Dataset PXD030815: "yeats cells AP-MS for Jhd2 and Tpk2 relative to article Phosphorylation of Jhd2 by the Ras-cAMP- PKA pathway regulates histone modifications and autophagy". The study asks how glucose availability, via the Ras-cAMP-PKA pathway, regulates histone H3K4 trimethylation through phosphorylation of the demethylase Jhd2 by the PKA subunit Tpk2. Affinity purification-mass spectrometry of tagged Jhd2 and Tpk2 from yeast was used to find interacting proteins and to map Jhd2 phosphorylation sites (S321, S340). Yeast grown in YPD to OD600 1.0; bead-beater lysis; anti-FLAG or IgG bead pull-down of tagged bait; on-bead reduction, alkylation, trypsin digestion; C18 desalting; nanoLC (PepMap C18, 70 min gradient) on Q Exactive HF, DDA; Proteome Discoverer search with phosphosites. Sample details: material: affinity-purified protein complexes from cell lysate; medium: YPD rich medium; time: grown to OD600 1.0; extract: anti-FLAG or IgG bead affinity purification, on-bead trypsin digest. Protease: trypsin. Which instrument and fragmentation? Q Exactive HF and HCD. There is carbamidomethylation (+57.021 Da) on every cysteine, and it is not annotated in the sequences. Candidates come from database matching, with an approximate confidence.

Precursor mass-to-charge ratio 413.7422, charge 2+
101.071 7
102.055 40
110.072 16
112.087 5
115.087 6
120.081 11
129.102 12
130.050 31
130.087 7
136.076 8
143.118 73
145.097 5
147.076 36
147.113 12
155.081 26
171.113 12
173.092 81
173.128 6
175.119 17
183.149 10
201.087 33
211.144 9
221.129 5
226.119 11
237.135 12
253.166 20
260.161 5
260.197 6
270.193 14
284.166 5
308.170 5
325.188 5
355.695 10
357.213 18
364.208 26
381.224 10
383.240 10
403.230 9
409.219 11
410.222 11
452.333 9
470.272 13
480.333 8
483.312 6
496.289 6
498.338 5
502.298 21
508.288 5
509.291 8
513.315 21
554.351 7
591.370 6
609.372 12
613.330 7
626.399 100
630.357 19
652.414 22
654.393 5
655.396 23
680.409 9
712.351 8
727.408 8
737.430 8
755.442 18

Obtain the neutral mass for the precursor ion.
With 1.00728 as the proton mass, (m/z − 1.00728) × 2 = 825.470 Da.

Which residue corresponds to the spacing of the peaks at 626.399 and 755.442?
The peaks are 129.043 apart, matching glutamate (E) with residue mass 129.043.

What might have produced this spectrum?
AELRPLQ
ID confidence: near certain

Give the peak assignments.
imm. Q (101.071), imm. E (102.055), imm. R-17 (112.087), y1-17 (130.050), y1 (147.076), a2 (173.092), b2 (201.087), y2 (260.161), b5^2 (284.166), y3 (357.213), b4 (470.272), y4-17 (496.289), y4 (513.315), y5-17 (609.372), y5 (626.399), a6 (652.414), b6 (680.409), y6-18 (737.430), y6 (755.442)